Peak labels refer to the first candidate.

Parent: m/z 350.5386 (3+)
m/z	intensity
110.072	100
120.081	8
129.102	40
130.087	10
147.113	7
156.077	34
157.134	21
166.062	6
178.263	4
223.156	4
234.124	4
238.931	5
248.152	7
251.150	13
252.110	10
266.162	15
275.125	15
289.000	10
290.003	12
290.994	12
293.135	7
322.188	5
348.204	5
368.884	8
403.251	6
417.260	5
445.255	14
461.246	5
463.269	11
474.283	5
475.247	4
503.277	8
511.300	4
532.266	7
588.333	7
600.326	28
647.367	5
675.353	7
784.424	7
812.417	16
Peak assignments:
imm. H 110.072
y1 156.077
y5 600.326
a2 157.134
internal HK 266.162
y2-H2O 275.125
internal PPLH 445.255
internal LH 251.150
y4 503.277
y2 293.135
internal PLH 348.204
b3 322.188
internal LH-CO 223.156
Call: ALHKPPLHH
Chance of being right: 99%
Modifications: none
Elemental formula: C49H76N16O10
Precursor error: +0.9 ppm
Intensity explained: 53%
Bond coverage: 5 of 8
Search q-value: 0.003
From protein: Cleavage and polyadenylation specificity factor subunit 1 (CPSF1, Q10570)
Residues whose order the peaks leave open: A1-H3, P6-L7

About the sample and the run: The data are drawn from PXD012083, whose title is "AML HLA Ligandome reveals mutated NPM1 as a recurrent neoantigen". The specimen is from Homo sapiens. The peptides were measured without protease digestion. The method of fragmentation was HCD.